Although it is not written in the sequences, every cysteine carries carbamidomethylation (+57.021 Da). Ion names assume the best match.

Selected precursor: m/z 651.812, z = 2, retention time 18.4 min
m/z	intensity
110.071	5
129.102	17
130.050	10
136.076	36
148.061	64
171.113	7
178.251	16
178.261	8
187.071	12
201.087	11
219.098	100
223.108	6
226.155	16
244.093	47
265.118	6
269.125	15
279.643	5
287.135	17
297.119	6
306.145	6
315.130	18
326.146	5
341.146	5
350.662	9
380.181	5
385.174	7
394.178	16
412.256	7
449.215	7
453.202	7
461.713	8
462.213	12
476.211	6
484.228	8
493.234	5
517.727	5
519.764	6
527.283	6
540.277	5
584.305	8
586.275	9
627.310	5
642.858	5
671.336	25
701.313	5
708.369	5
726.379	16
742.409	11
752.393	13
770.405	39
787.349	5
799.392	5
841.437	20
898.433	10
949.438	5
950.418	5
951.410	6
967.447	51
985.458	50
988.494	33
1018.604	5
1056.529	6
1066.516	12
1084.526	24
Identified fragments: y1 +E = 148.061 | y2 +A = 219.098 | y10 = 988.494 | b2 +AD = 187.071 | b3 +G = 244.093 | b4 +A = 315.130 | b6 +PK = 540.277 | b7 +S = 627.310 | b8 +V = 726.379 | b10 +N[Deamidated]G = 898.433 | b11 +S = 985.458 | b11 2+ = 493.234 | b12 +V = 1084.526 | y1-H2O = 130.050 | y2-H2O = 201.087 | b4-H2O = 297.119 | b8-H2O = 708.369 | b11-H2O = 967.447 | b11-H2O 2+ = 484.228 | b12-H2O = 1066.516 | a4 = 287.135 | a12 = 1056.529 | internal VA = 171.113 | internal PK = 226.155 | internal DGAP = 341.146 | internal PKSV = 412.256 | internal PKSVN[Deamidated] = 527.283 | internal PKSVN[Deamidated]G = 584.305
Top candidate: ADGAPKSVN[Deamidated]GSVAE, probability 98%
Modifications: deamidation on N9
Molecular formula: C53H87N15O23
Share of listed intensity explained: 60%
Cleavages seen: 10 of 13
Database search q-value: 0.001
Source protein: A-kinase anchor protein 17A (AKAP17A, Q02040)
Protein's organism: Homo sapiens
Stretches of unproven order: A1-D2, P5-K6, N9-G10

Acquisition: Sample organism: Homo sapiens. The study examines how ACAD10 and ACAD11 metabolize 4-hydroxy fatty acids and how ACAD10 is internally cleaved during maturation. This dataset contains proteomic analysis of HA-tagged ACAD10 pulled down from HepG2 cells, used to map the internal cleavage site of ACAD10 by searching with trypsin or GluC (semi-specific) digestion settings. Sample details: material: cell lysate affinity pull-down; extract: anti-HA pull-down. Digestion of the proteins employed Glu-C. How were the spectra acquired? On Orbitrap Fusion Lumos, using HCD.